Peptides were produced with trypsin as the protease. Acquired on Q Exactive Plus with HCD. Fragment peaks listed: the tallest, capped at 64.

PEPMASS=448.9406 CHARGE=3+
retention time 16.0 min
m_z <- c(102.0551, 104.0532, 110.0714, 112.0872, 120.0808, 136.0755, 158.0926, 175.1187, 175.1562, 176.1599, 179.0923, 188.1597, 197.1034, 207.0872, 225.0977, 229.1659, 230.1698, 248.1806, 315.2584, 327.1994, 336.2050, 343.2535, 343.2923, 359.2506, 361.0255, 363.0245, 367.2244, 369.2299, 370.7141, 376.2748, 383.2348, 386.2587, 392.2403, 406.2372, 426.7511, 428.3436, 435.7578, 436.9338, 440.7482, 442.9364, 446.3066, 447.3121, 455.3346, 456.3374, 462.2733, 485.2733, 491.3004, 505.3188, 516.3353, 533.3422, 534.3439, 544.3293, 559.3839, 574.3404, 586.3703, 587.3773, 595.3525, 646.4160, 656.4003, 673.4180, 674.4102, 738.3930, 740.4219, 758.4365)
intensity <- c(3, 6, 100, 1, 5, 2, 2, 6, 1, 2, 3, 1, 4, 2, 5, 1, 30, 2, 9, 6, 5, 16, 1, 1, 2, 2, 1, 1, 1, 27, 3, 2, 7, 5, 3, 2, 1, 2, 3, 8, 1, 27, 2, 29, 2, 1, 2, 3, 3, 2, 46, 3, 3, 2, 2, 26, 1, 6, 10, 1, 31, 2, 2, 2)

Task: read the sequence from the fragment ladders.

The uncharged mass of the precursor at m/z 448.9406 (3+) is 1343.800 Da.

The y ladder begins at 19.018 (water plus a proton) and is read from the C-terminus:
y1 376.2748: +357.2570 = K(+229.16)
y2 447.3121: +71.0373 = A
y3 534.3439: +87.0318 = S
y5 758.4365: +224.0926 = maybe H + S; order not shown
Remainder from the last y ion to MH+: 586.37 = a gap, left open

Here is the b series, read from the N-terminus and starting from a proton (1.007):
b1 343.2535: +342.2462 = L/I with the terminal +229.16
b2 456.3374: +113.0839 = L/I
b3 587.3773: +131.0399 = M
b4 674.4102: +87.0329 = S

The complement of y 534.3439 lies 137.06 from b 674.4102: H

The peptide (tmt)-ILMSHSAK(tmt) is the match, with a theoretical mass of 1343.800 Da. The ladders do not distinguish L from I.

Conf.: high
Fragment annotation: 376.2748 -> y1, 447.3121 -> y2, 534.3439 -> y3, 336.2050 -> y4^2, 758.4365 -> y5, 343.2535 -> b1, 456.3374 -> b2, 587.3773 -> b3, 674.4102 -> b4, 406.2372 -> b5^2, 485.2733 -> b7^2, 359.2506 -> y1-NH3, 516.3353 -> y3-H2O, 327.1994 -> y4-H2O^2, 740.4219 -> y5-H2O, 370.7141 -> y5-H2O^2, 656.4003 -> b4-H2O, 440.7482 -> b6-H2O^2, 315.2584 -> a1, 428.3436 -> a2, 559.3839 -> a3, 646.4160 -> a4, 442.9364 -> parent-H2O^3, 197.1034 -> int. SH-CO, 207.0872 -> int. SH-H2O, 225.0977 -> int. SH, 104.0532 -> immonium M, 110.0714 -> immonium H, 230.1698 -> intact tag